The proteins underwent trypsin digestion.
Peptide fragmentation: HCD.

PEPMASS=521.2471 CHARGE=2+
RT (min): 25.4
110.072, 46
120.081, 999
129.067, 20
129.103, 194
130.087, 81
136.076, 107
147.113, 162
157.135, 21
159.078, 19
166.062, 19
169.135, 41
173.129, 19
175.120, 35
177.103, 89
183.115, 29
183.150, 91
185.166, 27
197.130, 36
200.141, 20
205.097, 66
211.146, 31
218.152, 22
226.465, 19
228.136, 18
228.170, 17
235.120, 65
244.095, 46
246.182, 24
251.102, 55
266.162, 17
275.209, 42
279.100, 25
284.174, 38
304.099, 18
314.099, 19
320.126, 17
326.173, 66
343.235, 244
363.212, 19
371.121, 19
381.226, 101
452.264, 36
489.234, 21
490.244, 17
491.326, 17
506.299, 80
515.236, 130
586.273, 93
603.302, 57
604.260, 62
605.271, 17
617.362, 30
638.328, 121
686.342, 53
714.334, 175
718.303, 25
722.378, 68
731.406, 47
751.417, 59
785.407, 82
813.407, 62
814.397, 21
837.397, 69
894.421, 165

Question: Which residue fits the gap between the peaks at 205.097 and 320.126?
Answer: The gap equals 115.029 and corresponds to aspartate (D), which has a residue mass of 115.027.

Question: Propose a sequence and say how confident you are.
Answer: FGDSEYPVK (99%)

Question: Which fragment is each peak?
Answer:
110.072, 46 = ?
120.081, 999 = imm(F)
129.067, 20 = ?
129.103, 194 = y1-H2O
130.087, 81 = y1-NH3
136.076, 107 = imm(Y)
147.113, 162 = y1
157.135, 21 = ?
159.078, 19 = ?
166.062, 19 = ?
169.135, 41 = int PV-CO
173.129, 19 = ?
175.120, 35 = ?
177.103, 89 = a2
183.115, 29 = ?
183.150, 91 = ?
185.166, 27 = ?
197.130, 36 = int PV
200.141, 20 = ?
205.097, 66 = b2
211.146, 31 = ?
218.152, 22 = ?
226.465, 19 = ?
228.136, 18 = ?
228.170, 17 = y2-H2O
235.120, 65 = ?
244.095, 46 = ?
246.182, 24 = y2
251.102, 55 = ?
266.162, 17 = ?
275.209, 42 = ?
279.100, 25 = ?
284.174, 38 = ?
304.099, 18 = ?
314.099, 19 = ?
320.126, 17 = b3
326.173, 66 = ?
343.235, 244 = y3
363.212, 19 = ?
371.121, 19 = ?
381.226, 101 = ?
452.264, 36 = ?
489.234, 21 = int EYPV
490.244, 17 = ?
491.326, 17 = ?
506.299, 80 = y4
515.236, 130 = ?
586.273, 93 = ?
603.302, 57 = ?
604.260, 62 = ?
605.271, 17 = ?
617.362, 30 = ?
638.328, 121 = ?
686.342, 53 = ?
714.334, 175 = ?
718.303, 25 = ?
722.378, 68 = y6
731.406, 47 = ?
751.417, 59 = ?
785.407, 82 = ?
813.407, 62 = ?
814.397, 21 = ?
837.397, 69 = y7
894.421, 165 = y8
Probably mixed in: RGWDAQVLGEAPHK, 3+, precursor 521.94. Ions: 284.174 -> y2; 381.226 -> y3; 452.264 -> y4; 515.236 -> b4; 586.273 -> b5; 638.328 -> y6; 714.334 -> b6; 751.417 -> y7; 813.407 -> b7